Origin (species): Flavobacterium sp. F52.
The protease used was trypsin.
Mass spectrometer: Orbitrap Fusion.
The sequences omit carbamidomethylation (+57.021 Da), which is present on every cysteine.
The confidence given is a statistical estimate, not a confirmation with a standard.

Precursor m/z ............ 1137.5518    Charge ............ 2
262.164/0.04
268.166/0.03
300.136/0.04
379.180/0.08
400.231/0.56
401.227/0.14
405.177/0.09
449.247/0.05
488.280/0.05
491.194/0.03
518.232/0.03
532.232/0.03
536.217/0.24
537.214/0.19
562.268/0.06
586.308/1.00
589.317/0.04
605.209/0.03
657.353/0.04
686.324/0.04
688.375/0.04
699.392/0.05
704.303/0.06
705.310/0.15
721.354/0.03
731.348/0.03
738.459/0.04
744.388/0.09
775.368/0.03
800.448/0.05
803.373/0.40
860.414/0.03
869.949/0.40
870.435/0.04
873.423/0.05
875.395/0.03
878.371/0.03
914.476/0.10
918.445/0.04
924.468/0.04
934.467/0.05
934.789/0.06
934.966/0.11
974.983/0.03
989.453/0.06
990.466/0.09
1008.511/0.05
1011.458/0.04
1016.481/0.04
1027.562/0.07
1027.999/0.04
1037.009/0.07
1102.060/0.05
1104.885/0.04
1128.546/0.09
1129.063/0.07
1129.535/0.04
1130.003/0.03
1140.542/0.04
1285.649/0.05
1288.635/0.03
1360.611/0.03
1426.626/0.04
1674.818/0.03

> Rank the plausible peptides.
AMGFEPAVWEELNTIWPQR
Reliability: 0.99

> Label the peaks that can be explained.
268.17 -> PAV internal; 400.23 -> y3+; 536.22 -> b5+; 586.31 -> y4+; 699.39 -> y5+; 704.30 -> b7+; 800.45 -> y6+; 803.37 -> b8+; 869.95 -> y14++; 914.48 -> y7+; 934.47 -> y15++; 989.45 -> b9+; 1027.56 -> y8+; 1028.00 -> y17-NH3++; 1128.55 -> p-H2O++; 1285.65 -> y10+; 1360.61 -> b12+

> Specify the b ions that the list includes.
b5, b7, b8, b9 and b12.

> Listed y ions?
y3, y4, y5, y6, y7, y8, y10, y14 and y15.

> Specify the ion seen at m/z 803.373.
The peak at m/z 803.373 is the ion b8+, which here means the first 8 residues (AMGFEPAV), charge 1+.

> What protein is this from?
Uncharacterized protein (SAMN02927916_2682, A0ABY0LTB6, Flavobacterium anhuiense), residues 165 to 183; it is shared, with other genes numbering 1.